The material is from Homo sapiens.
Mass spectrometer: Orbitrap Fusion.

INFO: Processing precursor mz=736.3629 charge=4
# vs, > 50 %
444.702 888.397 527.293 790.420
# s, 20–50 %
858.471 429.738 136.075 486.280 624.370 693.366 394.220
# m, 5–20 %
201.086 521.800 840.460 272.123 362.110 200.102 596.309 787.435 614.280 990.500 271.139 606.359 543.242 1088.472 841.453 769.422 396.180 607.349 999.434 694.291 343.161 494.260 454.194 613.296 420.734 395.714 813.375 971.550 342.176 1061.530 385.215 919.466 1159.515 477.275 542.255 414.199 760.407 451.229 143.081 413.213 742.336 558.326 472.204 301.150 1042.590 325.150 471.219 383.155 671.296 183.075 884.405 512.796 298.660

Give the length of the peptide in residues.
29 residues long.

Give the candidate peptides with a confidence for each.
QATPLLYALAAEAEAAAQAAEPPS(+79.97)PPASR
Estimated probability: 99%
Alternatives: none

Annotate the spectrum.
mz,ion
136.075,Y immonium
143.081,int(AA)
183.075,b2-17
200.102,b2
201.086,int(AE)
271.139,int(AAQ)
272.123,int(AAE)
298.660,y6-98^2
301.150,b3
342.176,int(AAAQ)
343.161,int(AAEA)
362.110,int(PPS(+79.97))
395.714,y8-98^2
396.180,y7^2
413.213,y4-17
444.702,y8^2
494.260,b5-17
527.293,y5
558.326,int(PLLYA)
596.309,y6-98
606.359,b6-18
607.349,b6-17
624.370,b6
671.296,y13-17^2
693.366,y7-98
694.291,y6
742.336,y15-17^2
769.422,b7-18
787.435,b7
790.420,y8-98
840.460,b8-18
841.453,b8-17
858.471,b8
888.397,y8
919.466,y9-98
971.550,b9
990.500,y10-98
999.434,y9-18
1042.590,b10
1061.530,y11-98
1088.472,y10
1159.515,y11

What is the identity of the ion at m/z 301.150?
The ion observed at m/z 301.150 is b3. It represents the first 3 residues (QAT), charge 1+.

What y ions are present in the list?
y5, y6, y7, y8, y10 and y11.